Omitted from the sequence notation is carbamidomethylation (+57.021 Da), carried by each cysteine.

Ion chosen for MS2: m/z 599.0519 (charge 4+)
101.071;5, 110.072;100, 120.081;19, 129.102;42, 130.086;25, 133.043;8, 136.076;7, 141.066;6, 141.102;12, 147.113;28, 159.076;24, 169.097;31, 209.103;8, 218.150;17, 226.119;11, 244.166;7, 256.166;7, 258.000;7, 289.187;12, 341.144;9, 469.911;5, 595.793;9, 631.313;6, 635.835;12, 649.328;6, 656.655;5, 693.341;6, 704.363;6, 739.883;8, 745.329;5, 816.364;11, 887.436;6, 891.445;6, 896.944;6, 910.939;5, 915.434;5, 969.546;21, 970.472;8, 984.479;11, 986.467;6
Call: DACLREAVAHENNRALFHAAK
Conf.: 99%
PTMs: only the fixed ones; Molecular formula: C101H161N35O31S; Bonds covered: 10 of 20; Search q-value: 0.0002; Residues the ladder does not order: D1-E6, E11-L16
Fragment ions:
101.071;5 n/a, 110.072;100 imm H, 120.081;19 imm F, 129.102;42 y1-H2O, 130.086;25 y1-NH3, 133.043;8 imm C(cam), 136.076;7 n/a, 141.066;6 n/a, 141.102;12 n/a, 147.113;28 y1, 159.076;24 a2, 169.097;31 n/a, 209.103;8 int(AH), 218.150;17 y2, 226.119;11 n/a, 244.166;7 n/a, 256.166;7 n/a, 258.000;7 n/a, 289.187;12 y3, 341.144;9 n/a, 469.911;5 y12 3+, 595.793;9 n/a, 631.313;6 n/a, 635.835;12 y11 2+, 649.328;6 n/a, 656.655;5 b17 3+, 693.341;6 n/a, 704.363;6 y12 2+, 739.883;8 y13 2+, 745.329;5 b6, 816.364;11 b7, 887.436;6 a8, 891.445;6 n/a, 896.944;6 n/a, 910.939;5 b16 2+, 915.434;5 b8, 969.546;21 n/a, 970.472;8 n/a, 984.479;11 b17 2+, 986.467;6 b9

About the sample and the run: Taxonomy: Mus musculus. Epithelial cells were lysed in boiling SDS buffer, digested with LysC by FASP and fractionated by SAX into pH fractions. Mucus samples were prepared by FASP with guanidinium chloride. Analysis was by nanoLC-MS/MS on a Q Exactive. Sample details: fraction: SAX fraction pH 11. Fragmented by HCD.